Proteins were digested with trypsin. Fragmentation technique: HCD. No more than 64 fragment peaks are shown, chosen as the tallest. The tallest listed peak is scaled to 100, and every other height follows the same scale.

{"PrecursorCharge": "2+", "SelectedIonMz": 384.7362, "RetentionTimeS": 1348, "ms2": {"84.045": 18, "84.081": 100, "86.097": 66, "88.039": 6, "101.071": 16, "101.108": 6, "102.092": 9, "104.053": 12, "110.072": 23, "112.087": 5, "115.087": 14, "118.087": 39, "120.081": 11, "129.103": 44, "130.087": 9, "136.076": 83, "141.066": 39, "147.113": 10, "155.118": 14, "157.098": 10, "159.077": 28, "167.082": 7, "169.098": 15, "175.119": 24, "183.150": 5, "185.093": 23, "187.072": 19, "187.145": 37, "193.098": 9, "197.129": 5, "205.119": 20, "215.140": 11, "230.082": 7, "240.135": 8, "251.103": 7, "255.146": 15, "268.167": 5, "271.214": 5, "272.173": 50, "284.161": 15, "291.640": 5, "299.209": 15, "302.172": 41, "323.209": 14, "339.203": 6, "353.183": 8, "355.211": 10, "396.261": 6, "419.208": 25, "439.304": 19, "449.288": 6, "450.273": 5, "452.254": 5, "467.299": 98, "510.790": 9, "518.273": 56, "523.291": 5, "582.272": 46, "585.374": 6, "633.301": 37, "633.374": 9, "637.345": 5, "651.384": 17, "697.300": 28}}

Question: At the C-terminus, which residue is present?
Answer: Valine (V)

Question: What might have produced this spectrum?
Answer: KVAPAPSV
ID confidence: 0.99

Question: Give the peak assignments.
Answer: 84.08 is imm. K-NH3, 101.11 is a1, 118.09 is y1, 205.12 is y2, 240.14 is internal APA, 268.17 is internal VAP, 271.21 is a3, 284.16 is y3-H2O, 299.21 is b3, 302.17 is y3, 339.20 is internal VAPA, 353.18 is internal PAPS, 396.26 is b4, 439.30 is a5, 449.29 is b5-H2O, 450.27 is b5-NH3, 452.25 is y5-H2O, 467.30 is b5, 523.29 is y6-H2O, 633.37 is b7-H2O, 651.38 is b7

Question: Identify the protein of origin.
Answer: 60S ribosomal protein L7a (rpl7a, Q6PBZ1), residues 11 to 18.